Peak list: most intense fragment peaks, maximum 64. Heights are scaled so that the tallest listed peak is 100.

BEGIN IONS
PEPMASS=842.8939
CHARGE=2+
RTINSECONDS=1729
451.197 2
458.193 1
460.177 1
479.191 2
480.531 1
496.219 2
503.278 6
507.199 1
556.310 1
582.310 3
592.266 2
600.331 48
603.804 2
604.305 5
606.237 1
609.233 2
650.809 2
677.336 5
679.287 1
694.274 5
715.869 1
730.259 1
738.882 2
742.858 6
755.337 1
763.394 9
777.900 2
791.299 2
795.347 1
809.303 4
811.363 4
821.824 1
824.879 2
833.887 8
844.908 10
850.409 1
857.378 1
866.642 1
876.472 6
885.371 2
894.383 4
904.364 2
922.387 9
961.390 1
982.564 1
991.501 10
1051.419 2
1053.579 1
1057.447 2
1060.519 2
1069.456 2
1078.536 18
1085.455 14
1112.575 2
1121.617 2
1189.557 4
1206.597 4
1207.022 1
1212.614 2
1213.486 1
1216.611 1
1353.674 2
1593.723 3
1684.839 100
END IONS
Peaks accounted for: 503.278 [y(5)], 600.331 [y(6)], 763.394 [y(7)], 876.472 [y(8)], 991.501 [y(9)], 1078.536 [y(10)], 1206.597 [y(11)], 603.804 [y(11)++], 1353.674 [y(12)], 677.336 [y(12)++], 742.858 [y(13)++], 479.191 [b(4)], 694.274 [b(6)], 809.303 [b(7)], 922.387 [b(8)], 1085.455 [b(9)], 582.310 [y(6)-H2O], 1060.519 [y(10)-H2O], 1189.557 [y(11)-NH3], 791.299 [b(7)-H2O], 904.364 [b(8)-H2O], 451.197 [a(4)], 833.887 [prec-H2O++]
Likeliest peptide: AEMFQSDIYPPTTGK
Certainty: confident, 99%
Could also be: none in contention
PTMs: none; Calculated monoisotopic mass: 1683.7814 Da; Precursor mass error: -4.9 ppm; Bond coverage: 9 of 14; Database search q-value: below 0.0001; Order taken from the database: A1-E2, P11-K15

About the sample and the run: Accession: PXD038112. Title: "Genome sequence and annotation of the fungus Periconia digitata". Sample: Periconia digitata. The sample: strain: Y3 (CNCM I-4278); material: mycelium. Enzyme: trypsin. Measurements were performed with timsTOF Pro as the instrument.